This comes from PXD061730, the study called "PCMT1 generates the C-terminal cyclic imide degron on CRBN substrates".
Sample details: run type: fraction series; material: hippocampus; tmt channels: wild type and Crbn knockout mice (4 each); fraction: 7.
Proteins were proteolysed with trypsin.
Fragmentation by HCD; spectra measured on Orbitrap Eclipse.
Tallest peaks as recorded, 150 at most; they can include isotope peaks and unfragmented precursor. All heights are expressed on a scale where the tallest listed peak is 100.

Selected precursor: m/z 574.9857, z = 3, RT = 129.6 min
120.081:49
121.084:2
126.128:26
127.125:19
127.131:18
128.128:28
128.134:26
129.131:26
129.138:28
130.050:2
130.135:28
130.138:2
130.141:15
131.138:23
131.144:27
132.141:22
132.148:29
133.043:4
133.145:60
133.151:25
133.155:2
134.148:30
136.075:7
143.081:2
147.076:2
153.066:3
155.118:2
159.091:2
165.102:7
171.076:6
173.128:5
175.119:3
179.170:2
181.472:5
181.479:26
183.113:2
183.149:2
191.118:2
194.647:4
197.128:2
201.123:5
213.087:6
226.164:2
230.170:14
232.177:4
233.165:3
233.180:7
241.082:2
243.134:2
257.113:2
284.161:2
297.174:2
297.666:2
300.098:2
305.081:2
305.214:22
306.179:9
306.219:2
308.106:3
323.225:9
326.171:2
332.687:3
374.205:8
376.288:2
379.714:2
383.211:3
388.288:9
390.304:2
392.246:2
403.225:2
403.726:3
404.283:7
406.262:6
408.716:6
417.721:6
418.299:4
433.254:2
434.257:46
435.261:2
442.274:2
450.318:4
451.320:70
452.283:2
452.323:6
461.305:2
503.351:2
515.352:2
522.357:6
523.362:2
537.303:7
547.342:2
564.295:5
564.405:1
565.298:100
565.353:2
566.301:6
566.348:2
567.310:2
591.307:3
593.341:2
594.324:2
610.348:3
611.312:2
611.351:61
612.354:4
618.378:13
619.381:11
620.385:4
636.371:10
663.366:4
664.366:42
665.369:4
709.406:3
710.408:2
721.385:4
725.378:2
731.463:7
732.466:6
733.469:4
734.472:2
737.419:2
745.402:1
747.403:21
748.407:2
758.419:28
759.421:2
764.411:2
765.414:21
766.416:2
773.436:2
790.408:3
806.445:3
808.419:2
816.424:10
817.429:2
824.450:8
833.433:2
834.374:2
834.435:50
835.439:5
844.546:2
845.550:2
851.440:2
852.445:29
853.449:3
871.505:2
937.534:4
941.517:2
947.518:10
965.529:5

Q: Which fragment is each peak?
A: 451.320 y(1) +K[TMTpro] | 226.164 y(1)++ | 611.351 y(2) +C[Carbamidomethyl] | 306.179 y(2)++ | 758.419 y(3) +F | 379.714 y(3)++ | 871.505 y(4) +L | 434.257 b(1) +[TMTpro]-E | 565.298 b(2) +M | 664.366 b(3) +V | 765.414 b(4) +T | 852.445 b(5) +S | 965.529 b(6) +L | 593.341 y(2)-H2O | 594.324 y(2)-NH3 | 297.666 y(2)-NH3++ | 941.517 y(5)-NH3 | 747.403 b(4)-H2O | 834.435 b(5)-H2O | 947.518 b(6)-H2O | 406.262 a(1) | 537.303 a(2) | 636.371 a(3) | 737.419 a(4) | 824.450 a(5) | 937.534 a(6) | 173.128 internal VT-CO | 183.113 internal VT-H2O | 201.123 internal VT | 308.106 internal FC[Carbamidomethyl] | 120.081 immonium F | 133.043 immonium C(cam) | 305.214 tag ion | 126.128 tag reporter | 127.125 tag reporter | 127.131 tag reporter | 128.128 tag reporter | 128.134 tag reporter | 129.131 tag reporter | 129.138 tag reporter | 130.135 tag reporter | 130.138 tag reporter | 130.141 tag reporter | 131.138 tag reporter | 131.144 tag reporter | 132.141 tag reporter | 132.148 tag reporter | 133.145 tag reporter | 133.151 tag reporter | 133.155 tag reporter | 134.148 tag reporter | 121.084 immonium F M+1 | 306.219 tag ion M+1 | 435.261 b(1) M+1 | 452.323 y(1) M+1 | 566.301 b(2) M+1 | 612.354 y(2) M+1 | 665.369 b(3) M+1 | 748.407 b(4)-H2O M+1 | 759.421 y(3) M+1 | 766.416 b(4) M+1 | 835.439 b(5)-H2O M+1 | 853.449 b(5) M+1

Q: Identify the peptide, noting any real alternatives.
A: [TMTpro]-EMVTSLFC[Carbamidomethyl]K[TMTpro] [99%]

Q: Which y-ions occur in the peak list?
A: y1, y2, y3 and y4.